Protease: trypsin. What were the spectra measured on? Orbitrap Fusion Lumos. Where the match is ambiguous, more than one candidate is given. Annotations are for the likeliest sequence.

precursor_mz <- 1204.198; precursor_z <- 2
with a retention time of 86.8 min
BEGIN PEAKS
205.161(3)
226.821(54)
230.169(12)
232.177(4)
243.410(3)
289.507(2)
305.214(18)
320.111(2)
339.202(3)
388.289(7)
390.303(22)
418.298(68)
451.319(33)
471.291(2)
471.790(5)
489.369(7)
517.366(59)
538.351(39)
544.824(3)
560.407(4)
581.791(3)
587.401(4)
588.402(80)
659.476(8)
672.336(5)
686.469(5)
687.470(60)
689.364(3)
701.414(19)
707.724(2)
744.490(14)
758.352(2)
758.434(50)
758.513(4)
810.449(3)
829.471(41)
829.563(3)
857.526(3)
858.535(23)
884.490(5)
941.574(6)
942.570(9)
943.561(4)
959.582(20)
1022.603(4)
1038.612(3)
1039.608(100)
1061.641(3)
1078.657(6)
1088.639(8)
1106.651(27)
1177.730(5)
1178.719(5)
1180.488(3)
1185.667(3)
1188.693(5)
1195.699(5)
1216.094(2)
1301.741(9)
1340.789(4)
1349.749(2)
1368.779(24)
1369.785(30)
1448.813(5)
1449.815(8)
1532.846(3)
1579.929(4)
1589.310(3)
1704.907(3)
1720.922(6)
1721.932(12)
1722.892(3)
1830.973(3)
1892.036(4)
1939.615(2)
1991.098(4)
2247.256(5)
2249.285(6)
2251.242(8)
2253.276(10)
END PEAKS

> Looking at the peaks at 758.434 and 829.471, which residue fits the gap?
The spacing comes out at 71.037. That corresponds to alanine (A), residue mass 71.037.

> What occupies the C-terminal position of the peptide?
It is lysine (K).

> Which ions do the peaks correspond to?
451.32 y1+ | 538.35 y2+ | 701.41 y3+ | 758.43 y4+ | 829.47 y5+ | 1039.61 y7+ | 1301.74 y9+ | 1448.81 y10+ | 1720.92 y13+ | 418.30 b1+ | 517.37 b2+ | 588.40 b3+ | 687.47 b4+ | 744.49 b5+ | 858.54 b6+ | 959.58 b7+ | 1106.65 b8+ | 1368.78 b10+ | 941.57 b7-H2O+ | 1088.64 b8-H2O+ | 1188.69 b9-NH3+ | 390.30 a1+ | 489.37 a2+ | 560.41 a3+ | 659.48 a4+ | 1078.66 a8+ | 1340.79 a10+ | 339.20 int. PIAG | 305.21 intact tag | 1369.79 b10+ isotope | 1449.82 y10+ isotope | 1721.93 y13+ isotope

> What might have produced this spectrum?
(tmtpro)-LVAVGNTFVYPIAGYSK(tmtpro), very high